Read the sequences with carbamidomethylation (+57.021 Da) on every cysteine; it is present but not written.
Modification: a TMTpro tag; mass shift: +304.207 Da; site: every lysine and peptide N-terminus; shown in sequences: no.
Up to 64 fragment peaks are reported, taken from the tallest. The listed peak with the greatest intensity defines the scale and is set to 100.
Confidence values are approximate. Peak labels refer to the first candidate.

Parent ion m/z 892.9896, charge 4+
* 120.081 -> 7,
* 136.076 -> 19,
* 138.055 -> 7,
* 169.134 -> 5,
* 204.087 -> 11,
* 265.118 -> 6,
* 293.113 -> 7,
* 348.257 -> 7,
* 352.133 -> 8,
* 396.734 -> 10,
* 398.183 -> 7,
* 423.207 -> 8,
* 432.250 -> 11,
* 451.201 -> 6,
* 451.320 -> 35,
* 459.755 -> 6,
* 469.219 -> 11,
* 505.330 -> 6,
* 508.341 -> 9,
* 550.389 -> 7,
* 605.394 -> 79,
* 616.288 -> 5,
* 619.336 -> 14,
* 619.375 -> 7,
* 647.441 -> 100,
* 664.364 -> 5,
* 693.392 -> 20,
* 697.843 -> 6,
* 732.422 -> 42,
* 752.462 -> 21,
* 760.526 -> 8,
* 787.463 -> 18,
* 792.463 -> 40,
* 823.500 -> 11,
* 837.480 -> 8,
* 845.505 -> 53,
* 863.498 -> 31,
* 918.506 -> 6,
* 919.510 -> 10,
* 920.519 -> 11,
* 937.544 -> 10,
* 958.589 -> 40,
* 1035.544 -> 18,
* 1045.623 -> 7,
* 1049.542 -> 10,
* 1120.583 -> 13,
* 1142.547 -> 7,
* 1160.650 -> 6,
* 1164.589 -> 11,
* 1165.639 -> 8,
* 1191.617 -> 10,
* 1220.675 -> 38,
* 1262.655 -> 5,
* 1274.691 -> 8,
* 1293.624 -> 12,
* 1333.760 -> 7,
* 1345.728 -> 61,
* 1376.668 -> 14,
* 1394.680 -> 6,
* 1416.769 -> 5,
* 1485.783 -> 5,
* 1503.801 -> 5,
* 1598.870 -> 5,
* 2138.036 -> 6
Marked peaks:
immonium F	120.08
y1	451.32
y2	550.39
b3	619.34
y3	647.44
b4	732.42
y4	760.53
b5	845.51
b6	958.59
b7	1045.62
b8	1160.65
y7	1165.64
y20++	1262.66
b9	1274.69
b10	1345.73
b11	1416.77
b12-H2O	1485.78
b12	1503.80
b13-H2O	1598.87
Proposed peptide: GEQILLSDNAASLAVQTFLQMCNLPVK
Match probability: 0.99
Modified residues: only the fixed ones | Molecular formula: C145[13C]14H264N36[15N]4O47S2 | Calculated monoisotopic mass: 3567.9290 Da | Precursor error: +0.1 ppm | Protein match: Metaxin 2 (Mtx2, A0A8I5ZX94) | Location: 30-56 | Taxon: Rattus norvegicus | Order not fixed by the main ion series: G1-Q3, L13-Q20, M21-N23

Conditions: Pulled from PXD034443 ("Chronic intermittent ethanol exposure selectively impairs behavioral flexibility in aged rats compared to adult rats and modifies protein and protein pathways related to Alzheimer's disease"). This one is from Rattus norvegicus. Sample conditions: material: hippocampus; time: young adult (8 weeks old at start); tmt mix: ethanol gavage and water gavage rats; fraction: 18. The digesting enzyme was trypsin. Note that the instrument was Q Exactive HF.